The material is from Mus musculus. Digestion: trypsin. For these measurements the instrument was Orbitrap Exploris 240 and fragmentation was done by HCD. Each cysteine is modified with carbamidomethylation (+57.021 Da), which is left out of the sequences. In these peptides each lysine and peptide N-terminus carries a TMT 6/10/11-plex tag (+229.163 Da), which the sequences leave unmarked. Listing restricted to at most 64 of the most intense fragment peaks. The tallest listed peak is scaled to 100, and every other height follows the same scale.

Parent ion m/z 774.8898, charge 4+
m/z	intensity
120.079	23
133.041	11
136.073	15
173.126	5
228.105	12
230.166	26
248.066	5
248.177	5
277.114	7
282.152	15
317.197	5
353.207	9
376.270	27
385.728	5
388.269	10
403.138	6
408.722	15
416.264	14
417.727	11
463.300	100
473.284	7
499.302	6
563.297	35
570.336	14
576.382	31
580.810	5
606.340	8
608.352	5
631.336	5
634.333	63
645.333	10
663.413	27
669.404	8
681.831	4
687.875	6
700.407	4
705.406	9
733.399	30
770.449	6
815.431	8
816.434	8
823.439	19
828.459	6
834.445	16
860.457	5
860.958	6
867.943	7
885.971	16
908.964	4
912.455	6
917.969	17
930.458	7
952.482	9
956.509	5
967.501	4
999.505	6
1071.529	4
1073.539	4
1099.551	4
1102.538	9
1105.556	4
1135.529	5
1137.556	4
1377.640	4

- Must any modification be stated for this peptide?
  Yes. To be listed: oxidation on M3.

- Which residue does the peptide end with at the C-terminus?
  Lysine (K)

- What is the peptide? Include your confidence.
  SVM[Oxidation]AVTADDNLKDYFECSLSK
Confidence in the match: almost certain, 99%
Not ruled out: none close

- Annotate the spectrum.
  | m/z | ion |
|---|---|
| 376.270 | y1+ |
| 463.300 | y2+ |
| 576.382 | y3+ |
| 663.413 | y4+ |
| 823.439 | y5+ |
| 952.482 | y6+ |
| 1099.551 | y7+ |
| 1377.640 | y9+ |
| 867.943 | y10++ |
| 317.197 | b1+ |
| 416.264 | b2+ |
| 563.297 | b3+ |
| 634.333 | b4+ |
| 733.399 | b5+ |
| 834.445 | b6+ |
| 1135.529 | b9+ |
| 860.457 | b12++ |
| 917.969 | b13++ |
| 999.505 | b14++ |
| 1137.556 | b16++ |
| 499.302 | b3-CH4SO+ |
| 570.336 | b4-CH4SO+ |
| 669.404 | b5-CH4SO+ |
| 770.449 | b6-CH4SO+ |
| 816.434 | b6-H2O+ |
| 956.509 | b8-CH4SO+ |
| 1071.529 | b9-CH4SO+ |
| 908.964 | b13-H2O++ |
| 388.269 | a2+ |
| 606.340 | a4+ |
| 705.406 | a5+ |
| 248.066 | internal-CS |
| 277.114 | internal-FE |
| 403.138 | internal-TADD |
| 473.284 | internal-KD |
| 700.407 | internal-DNLK |
| 120.079 | immonium F |
| 133.041 | immonium C(cam) |
| 136.073 | immonium Y |
| 230.166 | cleaved tag |
| 860.958 | b12++ 13C |

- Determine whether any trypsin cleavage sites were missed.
  Cleavage was missed after K12, for a total of 1.

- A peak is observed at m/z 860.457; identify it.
  m/z 860.457: b12++, the first 12 residues (SVMAVTADDNLK), charge 2+.

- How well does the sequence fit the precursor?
  The calculated m/z comes out at 774.9014, for an error of -14.9 ppm.